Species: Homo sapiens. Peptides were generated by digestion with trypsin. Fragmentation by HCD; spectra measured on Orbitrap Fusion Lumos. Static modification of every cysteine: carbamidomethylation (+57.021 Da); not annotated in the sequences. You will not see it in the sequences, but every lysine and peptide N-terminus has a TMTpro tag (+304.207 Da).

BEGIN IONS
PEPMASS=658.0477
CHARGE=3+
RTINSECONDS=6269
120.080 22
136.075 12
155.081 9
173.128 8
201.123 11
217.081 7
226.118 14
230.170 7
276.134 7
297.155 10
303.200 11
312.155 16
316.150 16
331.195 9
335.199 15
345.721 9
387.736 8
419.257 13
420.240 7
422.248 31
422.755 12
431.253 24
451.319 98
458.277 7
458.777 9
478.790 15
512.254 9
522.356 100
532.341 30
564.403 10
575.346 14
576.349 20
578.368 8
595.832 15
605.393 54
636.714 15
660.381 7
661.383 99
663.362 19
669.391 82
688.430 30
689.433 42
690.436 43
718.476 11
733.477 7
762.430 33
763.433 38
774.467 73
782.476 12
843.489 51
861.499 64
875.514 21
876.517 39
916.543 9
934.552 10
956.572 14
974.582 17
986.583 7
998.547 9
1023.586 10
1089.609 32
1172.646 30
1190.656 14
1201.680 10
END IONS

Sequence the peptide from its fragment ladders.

Converting the precursor at m/z 658.0477 (3+) to neutral mass gives 1971.121 Da.

Starting from water plus a proton (19.018), the y series reads from the C-terminus:
y1 451.319: +432.301 = K(+304.21)
y2 522.356: +71.037 = A
y3 669.391: +147.035 = M(+15.99)
y4 782.476: +113.085 = L/I
y6 998.547: +216.071 = possibly D + T, or E + S (order not shown)
Mass difference, last y ion to MH+: 973.58 = a gap that this step does not resolve

b series, read from the N-terminus, starting from a proton (1.007):
b1 419.257: +418.250 = N with the terminal +304.21
b2 532.341: +113.084 = L/I
b3 661.383: +129.042 = E
b4 774.467: +113.084 = L/I
b5 861.499: +87.032 = S
b6 974.582: +113.083 = L/I
b7 1089.609: +115.027 = D
b8 1190.656: +101.047 = T

Peptide: NLEISIDTLM[Oxidation]AK | calculated mass: 1971.121 Da. Note that the steps do not separate L from I.

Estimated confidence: 99%
Explained peaks: 173.128 int(IS-CO), 201.123 int(IS), 217.081 int(DT), 303.200 y3-CH4SO++, 316.150 int(SID), 335.199 y3++, 419.257 b1+, 451.319 y1+, 522.356 y2+, 532.341 b2+, 605.393 y3-CH4SO+, 636.714 prec-CH4SO+++, 661.383 b3+, 669.391 y3+, 718.476 y4-CH4SO+, 774.467 b4+, 782.476 y4+, 843.489 b5-H2O+, 861.499 b5+, 934.552 y6-CH4SO+, 956.572 b6-H2O+, 974.582 b6+, 998.547 y6+, 1089.609 b7+, 1172.646 b8-H2O+, 1190.656 b8+